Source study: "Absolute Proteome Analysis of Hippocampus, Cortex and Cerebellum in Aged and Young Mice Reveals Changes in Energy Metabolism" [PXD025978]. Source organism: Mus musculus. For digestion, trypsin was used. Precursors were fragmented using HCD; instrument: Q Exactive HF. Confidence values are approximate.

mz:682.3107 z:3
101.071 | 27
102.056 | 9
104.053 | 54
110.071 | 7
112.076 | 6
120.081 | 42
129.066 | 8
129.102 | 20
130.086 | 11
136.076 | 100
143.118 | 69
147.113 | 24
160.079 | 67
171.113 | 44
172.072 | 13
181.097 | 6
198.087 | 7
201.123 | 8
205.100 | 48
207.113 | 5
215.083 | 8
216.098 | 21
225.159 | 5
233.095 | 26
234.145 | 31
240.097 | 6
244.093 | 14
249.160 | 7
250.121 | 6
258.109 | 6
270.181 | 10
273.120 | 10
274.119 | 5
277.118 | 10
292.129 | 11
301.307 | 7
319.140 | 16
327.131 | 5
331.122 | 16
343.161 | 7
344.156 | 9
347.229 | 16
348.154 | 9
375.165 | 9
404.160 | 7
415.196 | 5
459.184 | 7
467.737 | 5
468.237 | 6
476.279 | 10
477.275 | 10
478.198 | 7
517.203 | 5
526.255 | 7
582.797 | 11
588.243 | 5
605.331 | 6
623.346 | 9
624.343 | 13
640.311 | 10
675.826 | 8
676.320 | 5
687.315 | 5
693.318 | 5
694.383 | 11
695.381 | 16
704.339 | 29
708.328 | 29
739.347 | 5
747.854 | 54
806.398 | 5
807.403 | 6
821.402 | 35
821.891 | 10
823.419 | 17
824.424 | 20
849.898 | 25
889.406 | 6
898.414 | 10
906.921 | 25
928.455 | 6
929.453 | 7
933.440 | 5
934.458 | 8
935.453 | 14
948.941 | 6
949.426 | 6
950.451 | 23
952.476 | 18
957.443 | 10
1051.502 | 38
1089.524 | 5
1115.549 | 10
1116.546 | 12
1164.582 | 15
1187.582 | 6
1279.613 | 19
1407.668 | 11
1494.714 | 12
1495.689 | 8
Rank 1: MTNGFSGADLTEICQRACK
Match probability: 99%
Alternative assignments: none close
Modified residues: none; Explained intensity: 52%; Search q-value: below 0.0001; Taxon: Mus musculus; Order taken from the database: C14-A17
Peak annotations: 101.07 = immonium Q, 102.06 = immonium E, 104.05 = immonium M, 120.08 = immonium F, 129.07 = internal GA, 129.10 = y1-18, 130.09 = y1-17, 147.11 = y1, 172.07 = internal NG, 198.09 = internal TN-18, 205.10 = a2, 215.08 = b2-18, 216.10 = internal TN, 233.10 = b2, 244.09 = internal GAD, 250.12 = y2, 273.12 = internal TNG, 274.12 = internal GFS-18, 292.13 = internal GFS, 319.14 = a3, 331.12 = internal SGAD, 404.16 = b4, 526.26 = y9^2+, 582.80 = y10^2+, 640.31 = y11^2+, 675.83 = y12^2+, 704.34 = y13^2+, 708.33 = y6, 739.35 = y14-17^2+, 747.85 = y14^2+, 821.40 = y7, 849.90 = y16^2+, 889.41 = b17-18^2+, 898.41 = b17^2+, 906.92 = y17^2+, 948.94 = y18-17^2+, 950.45 = y8, 957.44 = y18^2+, 1051.50 = y9, 1164.58 = y10, 1279.61 = y11, 1407.67 = y13, 1494.71 = y14